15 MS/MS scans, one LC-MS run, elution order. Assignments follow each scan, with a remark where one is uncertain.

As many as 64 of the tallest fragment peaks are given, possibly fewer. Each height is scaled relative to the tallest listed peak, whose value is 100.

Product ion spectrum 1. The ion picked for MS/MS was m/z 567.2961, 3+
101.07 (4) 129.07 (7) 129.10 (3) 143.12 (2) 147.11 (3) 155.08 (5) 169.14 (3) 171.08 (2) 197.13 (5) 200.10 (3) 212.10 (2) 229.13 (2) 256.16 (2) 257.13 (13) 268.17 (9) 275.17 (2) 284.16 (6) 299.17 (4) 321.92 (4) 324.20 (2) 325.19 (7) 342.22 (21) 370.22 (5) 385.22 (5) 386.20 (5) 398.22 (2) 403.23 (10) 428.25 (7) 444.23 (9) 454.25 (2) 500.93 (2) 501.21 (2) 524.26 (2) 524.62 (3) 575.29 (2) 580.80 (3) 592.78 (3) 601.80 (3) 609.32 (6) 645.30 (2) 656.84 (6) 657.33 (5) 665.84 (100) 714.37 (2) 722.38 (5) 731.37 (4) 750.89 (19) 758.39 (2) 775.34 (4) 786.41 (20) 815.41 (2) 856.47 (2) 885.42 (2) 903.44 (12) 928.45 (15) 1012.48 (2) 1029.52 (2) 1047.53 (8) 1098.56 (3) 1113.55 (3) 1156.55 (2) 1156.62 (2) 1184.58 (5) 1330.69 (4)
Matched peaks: no assignments
Sequence: unassigned

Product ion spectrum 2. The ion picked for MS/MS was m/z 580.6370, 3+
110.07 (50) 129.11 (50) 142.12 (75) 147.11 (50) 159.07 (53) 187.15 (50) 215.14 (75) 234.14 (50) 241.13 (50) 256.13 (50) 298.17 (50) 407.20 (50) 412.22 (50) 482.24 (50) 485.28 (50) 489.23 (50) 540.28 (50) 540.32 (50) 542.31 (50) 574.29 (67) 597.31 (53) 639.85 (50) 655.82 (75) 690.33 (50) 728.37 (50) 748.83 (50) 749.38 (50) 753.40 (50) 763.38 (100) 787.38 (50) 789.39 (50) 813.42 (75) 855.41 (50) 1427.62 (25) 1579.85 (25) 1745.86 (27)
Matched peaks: b2 = 215.14 | y2 = 234.14 | b12^2 = 639.85 | y12^2 = 655.82 | y14^2 = 763.38
Sequence: TISKTQMKSVSSNNSK, probability 0.45; alternatively none of these, probability 0.55

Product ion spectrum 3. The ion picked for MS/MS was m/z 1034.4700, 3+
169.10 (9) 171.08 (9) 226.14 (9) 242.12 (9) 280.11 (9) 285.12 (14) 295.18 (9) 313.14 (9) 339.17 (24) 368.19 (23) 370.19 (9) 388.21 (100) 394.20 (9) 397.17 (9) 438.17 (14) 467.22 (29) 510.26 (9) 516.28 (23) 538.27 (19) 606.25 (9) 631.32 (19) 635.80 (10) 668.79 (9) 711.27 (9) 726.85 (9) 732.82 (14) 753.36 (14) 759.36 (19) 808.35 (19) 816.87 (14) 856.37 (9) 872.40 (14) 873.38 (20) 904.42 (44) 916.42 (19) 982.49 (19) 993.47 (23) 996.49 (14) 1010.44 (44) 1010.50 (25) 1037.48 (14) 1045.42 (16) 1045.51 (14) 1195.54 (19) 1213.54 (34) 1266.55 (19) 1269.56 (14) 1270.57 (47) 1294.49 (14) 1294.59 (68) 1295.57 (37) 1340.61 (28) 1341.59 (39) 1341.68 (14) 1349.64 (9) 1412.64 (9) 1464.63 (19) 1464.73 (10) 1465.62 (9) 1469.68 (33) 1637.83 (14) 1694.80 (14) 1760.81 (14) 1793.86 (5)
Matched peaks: no assignments
Sequence: unidentified

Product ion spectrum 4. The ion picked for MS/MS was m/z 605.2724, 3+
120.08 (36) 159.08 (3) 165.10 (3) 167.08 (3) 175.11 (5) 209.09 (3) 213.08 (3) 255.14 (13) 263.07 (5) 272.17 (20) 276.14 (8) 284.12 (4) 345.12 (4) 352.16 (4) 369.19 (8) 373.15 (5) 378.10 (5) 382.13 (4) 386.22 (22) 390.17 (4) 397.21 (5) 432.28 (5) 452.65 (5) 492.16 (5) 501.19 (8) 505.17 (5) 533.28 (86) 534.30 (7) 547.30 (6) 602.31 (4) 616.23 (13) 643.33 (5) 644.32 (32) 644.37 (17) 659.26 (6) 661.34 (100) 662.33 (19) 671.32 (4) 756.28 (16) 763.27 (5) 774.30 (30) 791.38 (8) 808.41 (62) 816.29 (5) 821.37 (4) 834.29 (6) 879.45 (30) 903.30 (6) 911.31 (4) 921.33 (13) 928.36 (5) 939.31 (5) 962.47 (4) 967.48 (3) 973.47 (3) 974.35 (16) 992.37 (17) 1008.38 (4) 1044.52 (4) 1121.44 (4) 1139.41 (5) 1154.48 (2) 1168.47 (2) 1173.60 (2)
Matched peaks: imm. F = 120.08 | b2 = 159.08 | y2-NH3 = 255.14 | y2 = 272.17 | int PSSND = 501.19 | b7 = 659.26 | b8-H2O = 756.28 | b8 = 774.30 | b9-H2O = 903.30 | b9 = 921.33 | b10-H2O = 974.35 | b10 = 992.37 | b11-H2O = 1121.44 | b11 = 1139.41
Sequence: TGPSSNDDM(ox)AFQFKPR, probability 0.90
Precursor error: -8.1 ppm
Order taken from the database: T1-G2, P3-D7, Q12-K14, P15-R16

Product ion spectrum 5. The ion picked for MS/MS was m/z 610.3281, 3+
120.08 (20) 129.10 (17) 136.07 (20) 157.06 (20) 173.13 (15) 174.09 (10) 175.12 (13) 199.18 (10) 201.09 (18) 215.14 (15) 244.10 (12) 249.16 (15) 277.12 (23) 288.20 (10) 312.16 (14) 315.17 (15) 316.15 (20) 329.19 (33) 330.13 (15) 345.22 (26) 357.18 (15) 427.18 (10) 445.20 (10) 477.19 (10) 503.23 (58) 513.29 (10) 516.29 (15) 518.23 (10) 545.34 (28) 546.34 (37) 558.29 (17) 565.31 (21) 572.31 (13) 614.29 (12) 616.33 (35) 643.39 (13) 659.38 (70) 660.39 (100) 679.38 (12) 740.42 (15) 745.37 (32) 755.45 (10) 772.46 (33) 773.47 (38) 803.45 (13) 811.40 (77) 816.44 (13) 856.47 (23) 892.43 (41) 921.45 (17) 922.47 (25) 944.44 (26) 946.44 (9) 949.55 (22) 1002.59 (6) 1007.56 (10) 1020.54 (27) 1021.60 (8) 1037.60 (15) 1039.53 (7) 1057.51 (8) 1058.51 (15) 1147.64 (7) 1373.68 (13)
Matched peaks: y1 = 175.12 | int LNS = 315.17 | b3 = 316.15 | int QDL = 357.18 | b4-H2O = 427.18 | b4 = 445.20 | y5 = 545.34 | y6 = 659.38 | y7-NH3 = 755.45 | y7 = 772.46 | b7-H2O = 811.40 | b8 = 944.44 | b9 = 1057.51
Sequence: SDLEQKQDLLNSLVAR, probability 0.90
Precursor error: -3.6 ppm
Order taken from the database: S1-L3, Q5-D8, S12-A15

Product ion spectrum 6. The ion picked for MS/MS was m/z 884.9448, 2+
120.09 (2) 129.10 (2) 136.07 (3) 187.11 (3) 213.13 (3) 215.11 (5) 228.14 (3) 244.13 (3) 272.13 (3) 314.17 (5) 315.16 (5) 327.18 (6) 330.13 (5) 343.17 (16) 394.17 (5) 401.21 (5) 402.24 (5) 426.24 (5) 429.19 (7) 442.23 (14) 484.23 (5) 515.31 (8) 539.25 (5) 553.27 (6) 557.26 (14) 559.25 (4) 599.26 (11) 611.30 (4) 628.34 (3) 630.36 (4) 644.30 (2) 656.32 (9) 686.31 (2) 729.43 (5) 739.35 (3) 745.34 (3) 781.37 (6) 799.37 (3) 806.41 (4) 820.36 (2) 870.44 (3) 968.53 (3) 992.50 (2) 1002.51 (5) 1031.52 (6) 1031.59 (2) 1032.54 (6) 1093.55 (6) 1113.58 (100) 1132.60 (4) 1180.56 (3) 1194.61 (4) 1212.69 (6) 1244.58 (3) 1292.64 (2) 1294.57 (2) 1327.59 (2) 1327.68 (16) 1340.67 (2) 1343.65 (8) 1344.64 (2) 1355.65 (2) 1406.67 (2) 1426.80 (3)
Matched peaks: y1-H2O = 129.10 | b3 = 228.14 | int GVD = 272.13 | int VDV = 314.17 | int DVD = 330.13 | b4 = 343.17 | y4 = 402.24 | b5 = 442.23 | y5 = 515.31 | b6-H2O = 539.25 | b6 = 557.26 | b7 = 656.32 | y7 = 729.43 | y11 = 1113.58 | y13 = 1327.68
Sequence: AGVDVDVPTADVDISAPK, probability 0.90
Precursor error: -7.9 ppm
Order taken from the database: A1-V3, P8-D11, V12-D13, S15-K18

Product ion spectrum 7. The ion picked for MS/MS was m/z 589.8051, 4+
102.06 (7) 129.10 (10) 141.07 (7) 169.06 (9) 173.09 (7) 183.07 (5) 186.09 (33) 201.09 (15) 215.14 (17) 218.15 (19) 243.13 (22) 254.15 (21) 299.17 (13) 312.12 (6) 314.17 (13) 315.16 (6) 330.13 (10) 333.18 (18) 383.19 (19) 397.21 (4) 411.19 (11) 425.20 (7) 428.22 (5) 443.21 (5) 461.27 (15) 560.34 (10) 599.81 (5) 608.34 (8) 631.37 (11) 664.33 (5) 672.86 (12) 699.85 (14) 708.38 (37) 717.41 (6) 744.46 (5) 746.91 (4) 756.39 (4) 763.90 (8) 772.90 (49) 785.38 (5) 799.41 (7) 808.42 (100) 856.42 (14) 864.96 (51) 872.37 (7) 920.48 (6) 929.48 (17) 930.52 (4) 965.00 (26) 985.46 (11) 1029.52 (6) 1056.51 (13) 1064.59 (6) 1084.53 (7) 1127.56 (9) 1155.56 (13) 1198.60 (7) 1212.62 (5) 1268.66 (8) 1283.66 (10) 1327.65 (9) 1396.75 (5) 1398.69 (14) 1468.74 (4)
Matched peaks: imm. E = 102.06 | y1-H2O = 129.10 | b2-NH3 = 169.06 | int EA-CO = 173.09 | int EA-H2O = 183.07 | b2 = 186.09 | int EA = 201.09 | int LE-CO = 215.14 | y2 = 218.15 | int LE = 243.13 | b3 = 299.17 | int EAE-H2O = 312.12 | int LEA = 314.17 | y3-H2O = 315.16 | int EAE = 330.13 | y3 = 333.18 | b4-NH3 = 411.19 | b4 = 428.22 | y4 = 461.27 | y5 = 560.34 | y11^2 = 608.34 | y6 = 631.37 | y12^2 = 672.86 | y13^2 = 708.38 | y7 = 744.46 | y14-H2O^2 = 763.90 | y14^2 = 772.90 | y15-H2O^2 = 799.41 | y15^2 = 808.42 | y16^2 = 864.96 | y17-NH3^2 = 920.48 | y9 = 930.52
Sequence: ANLEAQIAEAEERGELAVKDAK with an M+1 precursor, probability 0.90
Order taken from the database: A1-N2, A5-Q6, E12-R13, G14-E15, A21-K22

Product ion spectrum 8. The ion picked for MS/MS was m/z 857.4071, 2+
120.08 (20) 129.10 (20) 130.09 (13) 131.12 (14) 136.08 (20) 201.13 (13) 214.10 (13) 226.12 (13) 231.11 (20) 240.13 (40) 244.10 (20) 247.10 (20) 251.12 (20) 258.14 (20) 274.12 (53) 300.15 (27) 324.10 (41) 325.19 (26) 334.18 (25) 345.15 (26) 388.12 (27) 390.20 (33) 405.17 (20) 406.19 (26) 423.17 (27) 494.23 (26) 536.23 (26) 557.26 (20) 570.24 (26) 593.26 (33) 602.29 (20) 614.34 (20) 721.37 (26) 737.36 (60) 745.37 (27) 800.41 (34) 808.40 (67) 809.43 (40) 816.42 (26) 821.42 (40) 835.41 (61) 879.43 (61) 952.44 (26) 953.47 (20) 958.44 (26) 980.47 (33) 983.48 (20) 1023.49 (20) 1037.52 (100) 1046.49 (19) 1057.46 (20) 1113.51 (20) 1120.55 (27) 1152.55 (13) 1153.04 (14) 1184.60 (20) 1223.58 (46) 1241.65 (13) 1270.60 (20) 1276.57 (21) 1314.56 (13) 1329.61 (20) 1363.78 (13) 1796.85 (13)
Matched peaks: imm. F = 120.08 | y1-H2O = 129.10 | y1-NH3 = 130.09 | y3 = 390.20 | y7 = 821.42 | y8 = 952.44 | y9 = 1023.49 | y10 = 1152.55 | y11 = 1223.58
Sequence: AGAGSFAEAMANFVNEK, probability 0.90
Precursor error: +9.8 ppm
Order taken from the database: A1-F6, A11-V14, N15-K17

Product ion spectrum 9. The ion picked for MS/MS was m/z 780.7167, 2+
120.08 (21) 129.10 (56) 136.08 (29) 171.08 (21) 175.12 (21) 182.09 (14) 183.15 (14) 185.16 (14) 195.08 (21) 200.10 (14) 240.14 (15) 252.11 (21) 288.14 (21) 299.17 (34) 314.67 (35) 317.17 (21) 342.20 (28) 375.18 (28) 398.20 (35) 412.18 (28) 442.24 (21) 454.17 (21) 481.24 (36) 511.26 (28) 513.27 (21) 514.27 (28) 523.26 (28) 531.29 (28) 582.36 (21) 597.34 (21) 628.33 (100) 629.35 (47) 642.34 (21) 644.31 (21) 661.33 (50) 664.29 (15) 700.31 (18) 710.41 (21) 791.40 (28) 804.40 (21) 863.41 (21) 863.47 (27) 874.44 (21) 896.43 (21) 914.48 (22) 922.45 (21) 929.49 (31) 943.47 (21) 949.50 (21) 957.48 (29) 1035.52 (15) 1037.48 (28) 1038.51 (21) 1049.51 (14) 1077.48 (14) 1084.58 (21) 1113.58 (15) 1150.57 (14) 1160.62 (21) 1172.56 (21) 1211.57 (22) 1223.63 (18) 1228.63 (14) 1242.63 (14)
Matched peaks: no assignments
Sequence: none found

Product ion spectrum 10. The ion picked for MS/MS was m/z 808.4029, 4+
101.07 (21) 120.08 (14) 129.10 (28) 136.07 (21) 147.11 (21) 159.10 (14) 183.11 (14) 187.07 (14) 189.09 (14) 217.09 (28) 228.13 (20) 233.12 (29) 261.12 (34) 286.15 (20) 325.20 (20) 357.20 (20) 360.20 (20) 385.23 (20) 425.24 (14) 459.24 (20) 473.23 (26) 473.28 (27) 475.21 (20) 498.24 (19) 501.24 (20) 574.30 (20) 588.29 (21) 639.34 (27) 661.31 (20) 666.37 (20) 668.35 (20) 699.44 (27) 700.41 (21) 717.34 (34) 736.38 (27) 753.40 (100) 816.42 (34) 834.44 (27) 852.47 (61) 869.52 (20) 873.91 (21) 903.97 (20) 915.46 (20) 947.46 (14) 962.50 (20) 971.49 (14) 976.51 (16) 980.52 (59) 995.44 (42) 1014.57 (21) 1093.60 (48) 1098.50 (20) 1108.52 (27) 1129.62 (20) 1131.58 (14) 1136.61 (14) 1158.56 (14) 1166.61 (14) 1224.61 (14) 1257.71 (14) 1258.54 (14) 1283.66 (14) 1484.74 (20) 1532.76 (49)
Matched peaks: imm. Q = 101.07 | imm. Y = 136.07 | b2 = 189.09 | y2-NH3 = 286.15 | y3-NH3 = 385.23 | int PTHH = 473.23 | int PDLVVD = 639.34 | b6 = 661.31 | b14^2 = 717.34 | y6-NH3 = 736.38 | y6 = 753.40 | b16^2 = 816.42 | y7-H2O = 834.44 | y7 = 852.47 | b17^2 = 873.91 | y8-H2O = 962.50 | y8 = 980.52 | b10 = 995.44 | y9 = 1093.60 | b11 = 1108.52 | y21-H2O^2 = 1166.61 | y12 = 1484.74 | b15 = 1532.76
Sequence: STPTHHGYGGLPDLVVDPYMIQVSTYVQR, probability 0.90
Precursor error: -1.3 ppm
Order taken from the database: S1-T2, P3-H6, G7-G10, P12-L14, P18-M20, S24-R29

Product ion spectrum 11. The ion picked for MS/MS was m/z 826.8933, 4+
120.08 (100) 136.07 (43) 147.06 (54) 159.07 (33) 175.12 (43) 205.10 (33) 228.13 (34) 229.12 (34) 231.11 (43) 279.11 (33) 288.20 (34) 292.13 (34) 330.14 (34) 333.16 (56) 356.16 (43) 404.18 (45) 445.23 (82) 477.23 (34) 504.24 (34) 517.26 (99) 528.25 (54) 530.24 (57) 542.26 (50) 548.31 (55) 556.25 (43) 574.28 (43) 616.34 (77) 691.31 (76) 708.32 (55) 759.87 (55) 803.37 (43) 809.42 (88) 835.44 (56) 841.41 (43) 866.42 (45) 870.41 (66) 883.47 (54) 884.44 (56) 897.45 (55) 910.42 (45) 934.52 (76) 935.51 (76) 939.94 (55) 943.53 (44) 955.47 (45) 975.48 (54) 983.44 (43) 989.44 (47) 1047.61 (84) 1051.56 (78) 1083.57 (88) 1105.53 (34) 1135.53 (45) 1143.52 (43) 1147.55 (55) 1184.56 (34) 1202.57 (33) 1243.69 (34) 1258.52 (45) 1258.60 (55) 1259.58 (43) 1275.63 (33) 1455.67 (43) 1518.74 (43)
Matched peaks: no assignments
Sequence: unknown

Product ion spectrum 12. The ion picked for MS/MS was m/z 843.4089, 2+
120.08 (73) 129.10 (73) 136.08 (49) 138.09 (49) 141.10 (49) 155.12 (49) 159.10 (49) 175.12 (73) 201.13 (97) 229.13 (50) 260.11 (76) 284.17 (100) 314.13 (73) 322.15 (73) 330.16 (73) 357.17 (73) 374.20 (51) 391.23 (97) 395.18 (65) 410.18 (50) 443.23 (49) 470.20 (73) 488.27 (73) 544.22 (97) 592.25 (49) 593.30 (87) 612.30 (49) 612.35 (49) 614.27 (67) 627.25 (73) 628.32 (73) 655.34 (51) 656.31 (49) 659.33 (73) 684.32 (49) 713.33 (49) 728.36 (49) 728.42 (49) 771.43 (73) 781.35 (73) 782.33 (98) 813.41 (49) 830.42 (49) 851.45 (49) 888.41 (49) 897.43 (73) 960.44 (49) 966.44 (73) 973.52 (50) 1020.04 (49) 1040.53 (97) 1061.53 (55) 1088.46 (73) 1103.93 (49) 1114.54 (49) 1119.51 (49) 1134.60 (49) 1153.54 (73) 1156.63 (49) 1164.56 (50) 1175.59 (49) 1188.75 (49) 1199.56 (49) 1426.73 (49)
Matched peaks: no assignments
Sequence: no confident match

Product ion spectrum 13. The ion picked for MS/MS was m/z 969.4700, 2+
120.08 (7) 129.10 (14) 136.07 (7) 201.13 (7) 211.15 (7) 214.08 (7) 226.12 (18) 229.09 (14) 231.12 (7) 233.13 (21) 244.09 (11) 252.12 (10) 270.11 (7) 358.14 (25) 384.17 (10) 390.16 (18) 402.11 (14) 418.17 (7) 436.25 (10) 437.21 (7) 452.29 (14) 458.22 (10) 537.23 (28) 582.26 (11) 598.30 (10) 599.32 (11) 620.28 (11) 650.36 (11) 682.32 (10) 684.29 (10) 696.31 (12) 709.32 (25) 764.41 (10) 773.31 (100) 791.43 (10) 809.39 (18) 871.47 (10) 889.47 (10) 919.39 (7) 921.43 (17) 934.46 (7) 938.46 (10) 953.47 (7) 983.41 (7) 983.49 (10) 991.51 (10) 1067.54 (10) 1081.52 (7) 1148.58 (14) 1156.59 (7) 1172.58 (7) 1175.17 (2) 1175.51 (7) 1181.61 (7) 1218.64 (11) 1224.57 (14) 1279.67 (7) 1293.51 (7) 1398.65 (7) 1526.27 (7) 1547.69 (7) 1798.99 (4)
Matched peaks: no assignments
Sequence: none found

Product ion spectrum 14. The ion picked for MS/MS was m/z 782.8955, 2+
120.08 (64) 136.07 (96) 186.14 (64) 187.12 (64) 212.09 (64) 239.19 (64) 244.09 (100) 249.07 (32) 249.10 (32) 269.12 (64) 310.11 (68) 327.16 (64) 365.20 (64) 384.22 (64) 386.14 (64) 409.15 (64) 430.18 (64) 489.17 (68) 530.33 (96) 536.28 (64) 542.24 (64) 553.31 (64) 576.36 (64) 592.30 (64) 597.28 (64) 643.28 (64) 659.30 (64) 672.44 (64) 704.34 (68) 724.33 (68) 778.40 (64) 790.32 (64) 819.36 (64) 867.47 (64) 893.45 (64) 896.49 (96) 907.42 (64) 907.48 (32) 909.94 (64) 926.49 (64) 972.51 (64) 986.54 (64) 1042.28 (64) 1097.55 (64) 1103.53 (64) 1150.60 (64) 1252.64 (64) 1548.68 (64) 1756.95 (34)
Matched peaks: no assignments
Sequence: no reliable match

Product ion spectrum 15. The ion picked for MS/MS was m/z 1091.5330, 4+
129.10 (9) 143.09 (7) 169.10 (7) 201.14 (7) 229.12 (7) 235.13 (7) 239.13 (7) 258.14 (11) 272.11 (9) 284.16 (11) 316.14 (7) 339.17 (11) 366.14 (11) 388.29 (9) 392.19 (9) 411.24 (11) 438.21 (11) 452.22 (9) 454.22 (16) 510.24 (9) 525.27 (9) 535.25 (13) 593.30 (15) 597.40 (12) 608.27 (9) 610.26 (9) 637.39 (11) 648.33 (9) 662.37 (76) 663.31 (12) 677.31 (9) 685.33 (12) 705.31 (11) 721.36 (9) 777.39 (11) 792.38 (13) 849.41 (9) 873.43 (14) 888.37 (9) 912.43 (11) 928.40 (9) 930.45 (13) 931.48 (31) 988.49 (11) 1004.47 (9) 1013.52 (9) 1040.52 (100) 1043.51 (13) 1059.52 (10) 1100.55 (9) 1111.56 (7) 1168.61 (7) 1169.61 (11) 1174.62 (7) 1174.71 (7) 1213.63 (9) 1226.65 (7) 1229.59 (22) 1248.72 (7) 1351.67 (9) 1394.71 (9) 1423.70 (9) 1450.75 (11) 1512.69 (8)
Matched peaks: no assignments
Sequence: no peptide assigned

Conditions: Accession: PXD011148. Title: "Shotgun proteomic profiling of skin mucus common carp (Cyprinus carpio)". Sample source (organism): Cyprinus carpio. The study examines how common carp skin mucus proteins change after exposure to the ciliate parasite Ichthyophthirius multifiliis. Fish were exposed by cohabitation with naturally infected gourami, and their skin mucus was sampled at 1 and 9 days post-exposure, alongside non-exposed controls (3 fish per group). Mucus solubilized in urea/thiourea/CHAPS lysis buffer, sonicated; 1D SDS-PAGE, silver staining, in-gel trypsin digestion; nano-LC on a 25 cm PepMap C18 column, TripleTOF 5600+ with IDA library runs and SWATH quantification. Sample conditions: material: skin mucus; treatment: non-exposed control; group: non-exposed control. Proteins were digested with trypsin. The measurements were made on TripleTOF 5600.